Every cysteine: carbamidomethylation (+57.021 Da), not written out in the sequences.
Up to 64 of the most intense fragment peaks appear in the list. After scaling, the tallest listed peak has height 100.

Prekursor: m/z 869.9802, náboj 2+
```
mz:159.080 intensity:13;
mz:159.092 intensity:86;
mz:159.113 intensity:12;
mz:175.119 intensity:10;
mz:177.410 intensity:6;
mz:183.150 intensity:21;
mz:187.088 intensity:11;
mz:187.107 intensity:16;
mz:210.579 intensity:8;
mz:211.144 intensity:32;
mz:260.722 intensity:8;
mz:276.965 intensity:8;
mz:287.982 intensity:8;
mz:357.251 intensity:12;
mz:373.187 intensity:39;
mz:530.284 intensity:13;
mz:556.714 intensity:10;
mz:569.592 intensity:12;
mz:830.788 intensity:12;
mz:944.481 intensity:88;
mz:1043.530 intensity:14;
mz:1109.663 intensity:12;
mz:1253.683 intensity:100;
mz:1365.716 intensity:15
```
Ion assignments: 175.119 = y1 +R | 944.481 = y9 | 1253.683 = y12 +PLV | 187.107 = b2 +SV | 373.187 = b3 +W | 159.113 = a2 | 183.150 = internal LP-CO | 211.144 = internal LP | 159.092 = immonium W
Best match: SVWLPLVPELSASNAR
Assignment confidence: 90%
Formula: C79H127N21O23 | Theoretical neutral mass: 1737.9414 Da | Precursor mass error: +2.6 ppm | Cleavages seen: 5 of 15 | Protein match: Thioredoxin domain-containing protein 5 (MMYC01_206258, A0A175VZ79) | Position in protein: 451-466 | Observed mass: 1737.946 Da

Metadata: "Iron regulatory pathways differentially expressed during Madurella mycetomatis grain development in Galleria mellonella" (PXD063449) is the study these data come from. The analysed material came from Madurella mycetomatis. The sample: strain: MM55; material: mycelia; treatment: iron limitation; time: 7 days; medium: iron-deplete yeast nitrogen base with glucose and glutamine, pH 6.5; extract: SDS lysate, FASP tryptic digest. The digesting enzyme was trypsin. Mass spectrometer Q Exactive, fragmentation HCD.